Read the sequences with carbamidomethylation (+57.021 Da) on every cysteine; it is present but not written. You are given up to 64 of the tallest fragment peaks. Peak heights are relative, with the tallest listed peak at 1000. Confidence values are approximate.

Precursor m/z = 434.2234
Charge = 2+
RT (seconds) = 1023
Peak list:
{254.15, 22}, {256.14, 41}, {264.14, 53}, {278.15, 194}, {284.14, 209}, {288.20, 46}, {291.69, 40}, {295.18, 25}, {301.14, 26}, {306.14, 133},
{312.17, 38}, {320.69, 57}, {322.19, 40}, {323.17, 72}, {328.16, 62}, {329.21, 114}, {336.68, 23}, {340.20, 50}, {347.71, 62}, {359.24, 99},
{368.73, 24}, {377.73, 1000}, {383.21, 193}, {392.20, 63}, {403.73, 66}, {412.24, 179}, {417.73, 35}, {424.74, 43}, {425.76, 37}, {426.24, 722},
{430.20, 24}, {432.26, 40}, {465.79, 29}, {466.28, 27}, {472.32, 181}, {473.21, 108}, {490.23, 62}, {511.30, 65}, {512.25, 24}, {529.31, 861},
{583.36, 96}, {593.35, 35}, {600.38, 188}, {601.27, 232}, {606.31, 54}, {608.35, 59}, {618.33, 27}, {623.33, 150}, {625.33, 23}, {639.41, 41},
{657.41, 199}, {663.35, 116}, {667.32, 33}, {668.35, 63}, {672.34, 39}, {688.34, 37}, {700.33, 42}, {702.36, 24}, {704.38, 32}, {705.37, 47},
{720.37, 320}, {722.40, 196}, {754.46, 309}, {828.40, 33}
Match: FGGTINMK [90%]
Modifications: none
Elemental formula: C38H62N10O11S
Monoisotopic mass: 866.4320 Da
Precursor error: +0.3 ppm
Share of listed intensity explained: 10%
Cleavages seen: 4 of 7
Protein match: Uncharacterized protein (MXAN_5512, Q1D118)
Location: 64-71
Organism: Myxococcus xanthus
Order not fixed by the main ion series: G3-I5, M7-K8
Explained peaks: y2 = 278.15; y6-H2O++ = 323.17; y3 = 392.20; y6 = 663.35; y7-H2O = 702.36; y7 = 720.37

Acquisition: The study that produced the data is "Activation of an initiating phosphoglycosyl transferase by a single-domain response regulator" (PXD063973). Taxon: Myxococcus xanthus DK 1622. Conditions of this sample: strain: DK1622 background; material: cells. Proteolytic enzyme: trypsin. Acquired on Orbitrap Exploris 480 with HCD.